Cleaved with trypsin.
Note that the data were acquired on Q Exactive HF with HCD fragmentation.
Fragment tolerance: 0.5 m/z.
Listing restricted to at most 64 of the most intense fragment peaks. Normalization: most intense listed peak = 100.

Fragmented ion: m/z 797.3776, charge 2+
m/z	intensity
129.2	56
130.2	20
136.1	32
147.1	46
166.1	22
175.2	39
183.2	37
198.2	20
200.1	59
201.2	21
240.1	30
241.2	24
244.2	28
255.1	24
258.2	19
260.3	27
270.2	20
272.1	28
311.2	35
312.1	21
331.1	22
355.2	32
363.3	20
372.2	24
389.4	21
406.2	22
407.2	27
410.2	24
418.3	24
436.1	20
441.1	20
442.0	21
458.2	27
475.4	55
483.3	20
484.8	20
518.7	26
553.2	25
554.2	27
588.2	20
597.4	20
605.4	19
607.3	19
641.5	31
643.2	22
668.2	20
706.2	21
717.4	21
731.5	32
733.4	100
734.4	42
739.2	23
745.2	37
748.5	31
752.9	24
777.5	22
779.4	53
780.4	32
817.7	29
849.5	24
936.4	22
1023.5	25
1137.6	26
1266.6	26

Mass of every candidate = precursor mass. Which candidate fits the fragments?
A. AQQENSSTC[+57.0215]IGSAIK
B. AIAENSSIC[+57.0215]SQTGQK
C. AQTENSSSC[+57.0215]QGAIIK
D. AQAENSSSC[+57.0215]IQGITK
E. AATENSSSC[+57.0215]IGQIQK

The answer is A, AQQENSSTC[+57.0215]IGSAIK.

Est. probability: 0.99
Matched peaks:
147.1 → y1
260.3 → y2
331.1 → y3
418.3 → y4
475.4 → y5
748.5 → y7
849.5 → y8
936.4 → y9
1023.5 → y10
1137.6 → y11
1266.6 → y12
200.1 → b2
745.2 → b7
129.2 → y1-H2O
183.2 → b2-NH3
311.2 → b3-NH3
553.2 → b5-H2O
554.2 → b5-NH3
717.4 → a7